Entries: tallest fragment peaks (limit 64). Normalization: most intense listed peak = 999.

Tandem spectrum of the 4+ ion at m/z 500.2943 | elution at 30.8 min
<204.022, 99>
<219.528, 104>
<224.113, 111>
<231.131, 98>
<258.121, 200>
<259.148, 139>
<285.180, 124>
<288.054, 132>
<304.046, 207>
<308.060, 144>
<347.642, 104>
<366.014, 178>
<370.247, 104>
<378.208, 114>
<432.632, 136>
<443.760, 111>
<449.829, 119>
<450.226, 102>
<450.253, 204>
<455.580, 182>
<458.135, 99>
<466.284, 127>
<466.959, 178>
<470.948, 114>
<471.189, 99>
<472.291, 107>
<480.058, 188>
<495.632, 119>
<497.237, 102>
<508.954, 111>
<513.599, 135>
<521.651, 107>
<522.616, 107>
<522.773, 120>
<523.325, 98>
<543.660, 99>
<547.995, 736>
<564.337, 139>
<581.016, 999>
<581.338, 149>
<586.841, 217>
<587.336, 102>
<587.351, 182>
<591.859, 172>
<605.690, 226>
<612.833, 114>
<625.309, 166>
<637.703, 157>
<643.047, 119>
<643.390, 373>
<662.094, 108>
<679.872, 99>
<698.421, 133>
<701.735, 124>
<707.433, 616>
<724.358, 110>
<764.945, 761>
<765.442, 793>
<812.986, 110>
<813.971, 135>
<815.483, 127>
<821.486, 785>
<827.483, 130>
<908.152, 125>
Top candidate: AWVLDKLKAERERGITI
Assignment confidence: 90%
Mods: none; Calculated monoisotopic mass: 1997.1422 Da; Backbone bonds with an ion: 7 of 16; Precursor neutral mass: 1997.148 Da
Ion assignments: [(258.121, "b2"), (547.995, "y14^3"), (581.016, "y15^3"), (586.841, "y10^2"), (643.047, "y16^3"), (643.390, "y11^2"), (698.421, "y12-H2O^2"), (707.433, "y12^2"), (764.945, "y13^2"), (765.442, "y13^2+i"), (812.986, "y14-NH3^2"), (821.486, "y14^2"), (827.483, "y7-NH3")]

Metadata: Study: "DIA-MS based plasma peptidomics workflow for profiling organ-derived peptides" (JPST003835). organism=Mus musculus. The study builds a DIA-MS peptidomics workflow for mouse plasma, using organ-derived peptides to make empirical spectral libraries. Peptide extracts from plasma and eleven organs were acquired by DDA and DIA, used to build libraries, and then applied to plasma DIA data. No enzymatic digestion preceded the measurement of these peptides. Instrument: timsTOF HT.